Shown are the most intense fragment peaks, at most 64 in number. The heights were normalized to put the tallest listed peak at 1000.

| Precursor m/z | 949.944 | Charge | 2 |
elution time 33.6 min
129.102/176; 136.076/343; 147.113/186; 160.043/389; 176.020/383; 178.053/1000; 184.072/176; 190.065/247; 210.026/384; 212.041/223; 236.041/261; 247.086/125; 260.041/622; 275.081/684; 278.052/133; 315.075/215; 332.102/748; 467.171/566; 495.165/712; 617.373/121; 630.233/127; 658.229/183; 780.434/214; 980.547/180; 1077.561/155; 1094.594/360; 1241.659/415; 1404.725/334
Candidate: [+57.0215]-C[+57.0215]GGYYFNSIYRTNVK (75%)
Neutral mass: 1897.873 Da
Assignments:
129.102/176 y1-H2O; 136.076/343 imm(Y); 147.113/186 y1; 160.043/389 unassigned; 176.020/383 unassigned; 178.053/1000 unassigned; 184.072/176 unassigned; 190.065/247 a1; 210.026/384 unassigned; 212.041/223 unassigned; 236.041/261 unassigned; 247.086/125 a2; 260.041/622 unassigned; 275.081/684 b2; 278.052/133 unassigned; 315.075/215 unassigned; 332.102/748 b3; 467.171/566 a4; 495.165/712 b4; 617.373/121 y5; 630.233/127 a5; 658.229/183 b5; 780.434/214 y6; 980.547/180 y8; 1077.561/155 y9-NH3; 1094.594/360 y9; 1241.659/415 y10; 1404.725/334 y11

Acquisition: This sample is of Macrostomum lignano origin. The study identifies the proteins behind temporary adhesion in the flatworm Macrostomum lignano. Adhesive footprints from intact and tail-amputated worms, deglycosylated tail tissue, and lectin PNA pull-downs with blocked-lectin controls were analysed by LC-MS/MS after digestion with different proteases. Sample conditions: strain: DV1; material: adhesive footprints. Proteolysis was carried out with trypsin. The fragmentation method was HCD, and the measurements were made on Q Exactive.